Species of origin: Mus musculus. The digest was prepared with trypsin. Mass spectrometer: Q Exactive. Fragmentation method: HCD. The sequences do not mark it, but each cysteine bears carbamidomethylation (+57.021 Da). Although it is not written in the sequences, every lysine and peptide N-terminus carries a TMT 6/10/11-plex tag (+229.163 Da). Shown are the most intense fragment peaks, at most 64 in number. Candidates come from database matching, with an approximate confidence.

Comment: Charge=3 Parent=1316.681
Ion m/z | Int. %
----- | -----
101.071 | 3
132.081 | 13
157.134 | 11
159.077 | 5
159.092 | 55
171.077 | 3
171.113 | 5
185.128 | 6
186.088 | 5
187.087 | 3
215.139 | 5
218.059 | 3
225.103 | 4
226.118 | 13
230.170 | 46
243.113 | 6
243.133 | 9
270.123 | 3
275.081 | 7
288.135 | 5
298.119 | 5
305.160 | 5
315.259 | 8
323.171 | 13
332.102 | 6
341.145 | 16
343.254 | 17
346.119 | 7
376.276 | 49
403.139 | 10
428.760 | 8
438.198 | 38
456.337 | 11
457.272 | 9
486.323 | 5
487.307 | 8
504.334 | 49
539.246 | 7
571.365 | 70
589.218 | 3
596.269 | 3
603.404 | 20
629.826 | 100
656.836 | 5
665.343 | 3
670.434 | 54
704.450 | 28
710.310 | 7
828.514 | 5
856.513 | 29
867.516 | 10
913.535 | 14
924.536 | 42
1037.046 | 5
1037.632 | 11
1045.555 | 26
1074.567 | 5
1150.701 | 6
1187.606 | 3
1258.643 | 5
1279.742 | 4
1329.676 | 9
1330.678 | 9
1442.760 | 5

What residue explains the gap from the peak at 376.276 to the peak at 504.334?
The gap comes to 128.058. The residue that fits is glutamine (Q), residue mass 128.059.

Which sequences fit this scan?
LLDVWGCNAALEWTPPQDTGNTELLGYTVQK
Confidence in the match: 99%

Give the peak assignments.
  101.071 imm Q
  157.134 internal AL-CO
  159.077 internal TG
  159.092 imm W
  171.113 internal LG
  185.128 internal AL
  186.088 internal NA
  215.139 internal LE-CO
  218.059 internal GC
  226.118 internal PQ
  230.170 intact tag
  243.133 internal LE
  270.123 internal WT-H2O
  275.081 internal CN
  288.135 internal WT
  315.259 a1
  323.171 internal PPQ
  332.102 internal GCN
  341.145 internal PQD
  343.254 b1
  346.119 internal CNA
  376.276 y1
  403.139 internal GCNA
  438.198 internal PPQD
  456.337 b2
  486.323 y2-H2O
  487.307 y2-NH3
  504.334 y2
  539.246 internal PPQDT
  571.365 b3
  596.269 internal PPQDTG
  603.404 y3
  670.434 b4
  704.450 y4
  828.514 a5
  856.513 b5
  867.516 y5
  913.535 b6
  924.536 y6
  1037.046 y17-NH3²⁺
  1045.555 y17²⁺
  1150.701 y8
  1187.606 b8
  1258.643 b9
  1279.742 y9
  1329.676 b10
  1330.678 b10 13C
  1442.760 b11